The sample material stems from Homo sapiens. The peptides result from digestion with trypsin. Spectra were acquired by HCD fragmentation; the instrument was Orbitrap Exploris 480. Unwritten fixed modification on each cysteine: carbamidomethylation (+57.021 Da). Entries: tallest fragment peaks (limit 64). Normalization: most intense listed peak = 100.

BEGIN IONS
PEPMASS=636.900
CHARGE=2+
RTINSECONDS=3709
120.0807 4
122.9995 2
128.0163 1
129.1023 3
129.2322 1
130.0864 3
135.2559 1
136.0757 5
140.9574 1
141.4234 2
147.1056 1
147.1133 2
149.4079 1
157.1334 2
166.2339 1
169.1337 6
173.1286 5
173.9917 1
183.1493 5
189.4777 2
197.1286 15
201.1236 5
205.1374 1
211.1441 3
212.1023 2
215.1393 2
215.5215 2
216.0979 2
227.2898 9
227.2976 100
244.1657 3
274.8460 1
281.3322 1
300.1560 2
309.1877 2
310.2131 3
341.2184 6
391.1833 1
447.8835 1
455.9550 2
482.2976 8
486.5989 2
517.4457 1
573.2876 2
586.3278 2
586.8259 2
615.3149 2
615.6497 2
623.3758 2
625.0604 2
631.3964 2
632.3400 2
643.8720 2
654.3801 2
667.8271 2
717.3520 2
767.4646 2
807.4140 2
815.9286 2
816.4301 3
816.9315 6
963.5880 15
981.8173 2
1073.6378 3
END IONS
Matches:
1) VPLPVIAELPPK | 99%
Modifications: none
Elemental formula: C62H105N13O15
Monoisotopic mass: 1271.7853 Da
Matched intensity: 25%
Backbone bonds with an ion: 7 of 11
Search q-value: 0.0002
Specificity: one end was not made by the enzyme
Residues whose order the peaks leave open: V1-P2, P4-V5, A7-L9
Annotated peaks:
129.1023: y1-H2O
130.0864: y1-NH3
147.1133: y1
169.1337: a2
197.1286: b2
244.1657: y2
310.2131: b3
341.2184: y3
482.2976: y9++
623.3758: int(PVIAEL)
654.3801: y6
767.4646: y7
963.5880: y9